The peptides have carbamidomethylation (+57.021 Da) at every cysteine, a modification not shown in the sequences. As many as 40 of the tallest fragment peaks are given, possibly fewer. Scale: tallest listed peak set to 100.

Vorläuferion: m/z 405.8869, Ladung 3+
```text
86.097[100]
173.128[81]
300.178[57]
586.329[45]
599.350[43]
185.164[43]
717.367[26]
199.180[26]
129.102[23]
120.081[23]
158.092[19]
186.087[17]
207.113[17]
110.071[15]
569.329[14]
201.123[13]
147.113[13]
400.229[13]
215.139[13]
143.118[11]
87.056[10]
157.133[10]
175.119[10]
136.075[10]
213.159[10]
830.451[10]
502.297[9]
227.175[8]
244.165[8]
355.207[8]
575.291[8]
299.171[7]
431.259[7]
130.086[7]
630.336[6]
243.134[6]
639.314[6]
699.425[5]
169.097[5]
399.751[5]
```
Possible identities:
* SLNAISFQHAK (near certain)
Modifications: none
Molecular formula: C54H86N16O16
Calculated mass: 1214.6408 Da
Backbone bonds with an ion: 6 of 10
Precursor neutral mass: 1214.639 Da
Residues whose order the peaks leave open: S1-L2, N3-A4, F7-Q8, H9-A10
Interpreted peaks: 86.097 = immonium L/I | 87.056 = immonium N | 110.071 = immonium H | 120.081 = immonium F | 129.102 = y1-H2O | 130.086 = y1-NH3 | 147.113 = y1 | 158.092 = NA-CO internal | 173.128 = a2 | 186.087 = NA internal | 201.123 = b2 | 299.171 = LNA internal | 355.207 = y3 | 630.336 = y5 | 717.367 = y6 | 830.451 = y7

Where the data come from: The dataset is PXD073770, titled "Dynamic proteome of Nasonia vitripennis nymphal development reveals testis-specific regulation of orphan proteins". The biological source of the sample is Nasonia vitripennis. Enzymatic digestion was performed using trypsin. Note that the instrument was Q Exactive HF.